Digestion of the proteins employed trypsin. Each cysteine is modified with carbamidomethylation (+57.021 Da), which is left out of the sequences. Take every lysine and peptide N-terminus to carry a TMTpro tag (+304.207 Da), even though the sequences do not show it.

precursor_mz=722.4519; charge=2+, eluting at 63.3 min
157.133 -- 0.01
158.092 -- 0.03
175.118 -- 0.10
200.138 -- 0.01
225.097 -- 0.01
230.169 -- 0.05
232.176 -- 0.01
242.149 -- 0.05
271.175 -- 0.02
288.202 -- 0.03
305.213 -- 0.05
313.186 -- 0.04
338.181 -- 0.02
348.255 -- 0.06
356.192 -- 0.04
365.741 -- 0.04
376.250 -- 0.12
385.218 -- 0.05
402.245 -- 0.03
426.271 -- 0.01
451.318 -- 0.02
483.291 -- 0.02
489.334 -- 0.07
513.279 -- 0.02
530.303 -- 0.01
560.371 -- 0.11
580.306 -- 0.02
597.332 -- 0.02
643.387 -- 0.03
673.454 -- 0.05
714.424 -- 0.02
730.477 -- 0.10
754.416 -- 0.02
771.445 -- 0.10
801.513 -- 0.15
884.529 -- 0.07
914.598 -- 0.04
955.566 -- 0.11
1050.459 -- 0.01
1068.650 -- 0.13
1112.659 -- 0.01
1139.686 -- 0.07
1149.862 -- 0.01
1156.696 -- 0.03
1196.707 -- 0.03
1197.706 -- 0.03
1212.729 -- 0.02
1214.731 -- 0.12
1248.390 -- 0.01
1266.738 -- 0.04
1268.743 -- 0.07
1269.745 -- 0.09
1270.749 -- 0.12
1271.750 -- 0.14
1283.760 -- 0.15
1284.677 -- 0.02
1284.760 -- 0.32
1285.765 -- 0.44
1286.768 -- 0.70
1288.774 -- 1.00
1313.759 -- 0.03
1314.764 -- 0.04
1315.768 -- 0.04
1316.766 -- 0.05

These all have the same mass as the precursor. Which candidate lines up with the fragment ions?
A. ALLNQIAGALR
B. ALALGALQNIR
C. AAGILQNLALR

Selected: B, ALALGALQNIR.

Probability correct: 99%
Labelled peaks: [(175.12, "y1 +R"), (288.20, "y2 +I"), (402.25, "y3 +N"), (530.30, "y4 +Q"), (643.39, "y5 +L"), (714.42, "y6 +A"), (771.45, "y7 +G"), (884.53, "y8 +L"), (955.57, "y9 +A"), (1068.65, "y10 +L"), (376.25, "b1 +A"), (489.33, "b2 +L"), (560.37, "b3 +A"), (673.45, "b4 +L"), (730.48, "b5 +G"), (801.51, "b6 +A"), (914.60, "b7 +L"), (1156.70, "b9 +QN"), (158.09, "y1-NH3"), (271.18, "y2-NH3"), (385.22, "y3-NH3"), (513.28, "y4-NH3"), (754.42, "y7-NH3"), (348.26, "a1"), (242.15, "int ALG"), (313.19, "int ALQ"), (356.19, "int LQN"), (305.21, "cleaved tag")]